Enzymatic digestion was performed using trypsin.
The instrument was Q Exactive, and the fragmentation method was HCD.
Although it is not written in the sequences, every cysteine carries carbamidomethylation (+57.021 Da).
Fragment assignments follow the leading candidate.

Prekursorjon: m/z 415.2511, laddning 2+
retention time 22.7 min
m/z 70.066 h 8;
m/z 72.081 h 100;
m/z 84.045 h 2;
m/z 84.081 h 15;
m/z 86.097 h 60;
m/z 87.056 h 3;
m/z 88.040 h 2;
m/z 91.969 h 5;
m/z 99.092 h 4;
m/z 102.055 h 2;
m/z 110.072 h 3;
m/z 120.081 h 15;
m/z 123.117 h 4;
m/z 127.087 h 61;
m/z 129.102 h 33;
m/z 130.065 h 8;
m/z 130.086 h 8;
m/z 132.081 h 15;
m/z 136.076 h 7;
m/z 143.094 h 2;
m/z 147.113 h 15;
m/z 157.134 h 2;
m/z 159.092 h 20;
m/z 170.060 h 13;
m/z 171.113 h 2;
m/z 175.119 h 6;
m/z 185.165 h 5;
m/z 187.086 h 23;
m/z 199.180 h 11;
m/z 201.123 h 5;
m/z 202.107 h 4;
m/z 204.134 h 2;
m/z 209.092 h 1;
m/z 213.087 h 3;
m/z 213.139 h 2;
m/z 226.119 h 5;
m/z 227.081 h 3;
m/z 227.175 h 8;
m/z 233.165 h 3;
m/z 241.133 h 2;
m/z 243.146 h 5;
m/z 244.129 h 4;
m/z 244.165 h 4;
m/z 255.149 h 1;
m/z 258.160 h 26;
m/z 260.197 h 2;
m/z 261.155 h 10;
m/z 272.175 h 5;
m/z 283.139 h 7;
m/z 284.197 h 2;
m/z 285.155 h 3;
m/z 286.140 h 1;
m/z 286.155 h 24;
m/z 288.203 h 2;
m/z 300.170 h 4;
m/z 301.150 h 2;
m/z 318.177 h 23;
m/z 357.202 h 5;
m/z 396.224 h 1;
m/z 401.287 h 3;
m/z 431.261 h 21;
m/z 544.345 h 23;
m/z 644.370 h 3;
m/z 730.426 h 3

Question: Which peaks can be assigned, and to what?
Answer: 147.113 is y1 | 261.155 is y2 | 318.177 is y3 | 431.261 is y4 | 544.345 is y5 | 730.426 is y6 | 286.155 is b2 | 129.102 is y1-H2O | 130.086 is y1-NH3 | 243.146 is y2-H2O | 244.129 is y2-NH3 | 301.150 is y3-NH3 | 357.202 is y6-NH3++ | 258.160 is a2 | 171.113 is int(LG) | 199.180 is int(IL-CO) | 227.175 is int(IL) | 272.175 is int(WI-CO) | 284.197 is int(ILG) | 285.155 is int(LGN) | 300.170 is int(WI) | 72.081 is Imm-V | 84.081 is Imm-K-NH3 | 86.097 is Imm-L/I | 87.056 is Imm-N | 159.092 is Imm-W

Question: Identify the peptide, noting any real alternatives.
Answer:
* VWILGNK | confident

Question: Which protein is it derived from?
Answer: YoaR-like putative peptidoglycan binding domain-containing protein (HMPREF9453_01608, H1D1X0, Dialister succinatiphilus), residues 345 to 351.

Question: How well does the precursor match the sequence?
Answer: Theoretical m/z = 415.2502, thus error = +2.3 ppm.

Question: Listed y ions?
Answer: y1, y2, y3, y4, y5 and y6.

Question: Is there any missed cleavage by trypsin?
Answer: Zero.